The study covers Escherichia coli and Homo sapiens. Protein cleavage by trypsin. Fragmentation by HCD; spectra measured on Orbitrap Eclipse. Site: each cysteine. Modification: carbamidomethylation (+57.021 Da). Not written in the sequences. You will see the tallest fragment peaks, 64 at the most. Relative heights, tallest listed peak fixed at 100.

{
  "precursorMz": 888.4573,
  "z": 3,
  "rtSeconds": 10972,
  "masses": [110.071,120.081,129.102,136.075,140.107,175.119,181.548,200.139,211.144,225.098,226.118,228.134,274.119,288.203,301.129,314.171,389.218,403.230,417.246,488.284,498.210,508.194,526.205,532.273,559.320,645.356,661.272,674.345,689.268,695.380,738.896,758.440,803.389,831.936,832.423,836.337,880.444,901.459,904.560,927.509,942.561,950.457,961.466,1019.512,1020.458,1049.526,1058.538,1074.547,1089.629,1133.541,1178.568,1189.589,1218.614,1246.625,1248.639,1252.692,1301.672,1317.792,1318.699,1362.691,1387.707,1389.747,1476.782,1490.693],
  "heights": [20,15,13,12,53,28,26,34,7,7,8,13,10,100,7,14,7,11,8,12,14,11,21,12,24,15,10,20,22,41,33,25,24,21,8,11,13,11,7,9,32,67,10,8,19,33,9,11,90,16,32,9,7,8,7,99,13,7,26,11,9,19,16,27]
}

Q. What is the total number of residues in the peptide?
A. 22 residues.

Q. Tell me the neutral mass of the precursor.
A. 2662.350 Da. Working: subtract the proton mass 1.00728 from the m/z, then multiply by 3.

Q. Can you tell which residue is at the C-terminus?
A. R, arginine.

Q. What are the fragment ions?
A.
175.12  y1 +R
288.20  y2 +I
417.25  y3 +E
488.28  y4 +A
559.32  y5 +A
674.35  y6 +D
803.39  y7 +E
950.46  y8 +F
1049.53  y9 +V
1178.57  y10 +E
1362.69  y11 +K(+56.03)
1218.61  y20^2
228.13  b2 +NL
1301.67  b11
200.14  a2
314.17  AEI internal
389.22  PYK internal
120.08  imm(F)
136.08  imm(Y)

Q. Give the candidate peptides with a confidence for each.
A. NLPYKVTQDELK(+56.03)EVFEDAAEIR (prob. 85%)

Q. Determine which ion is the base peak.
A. The signal at m/z 288.203 corresponds to y2, namely the last 2 residues (IR), charge 1+.

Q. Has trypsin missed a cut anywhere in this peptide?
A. The missed-cleavage count is 1, with no cut after K5.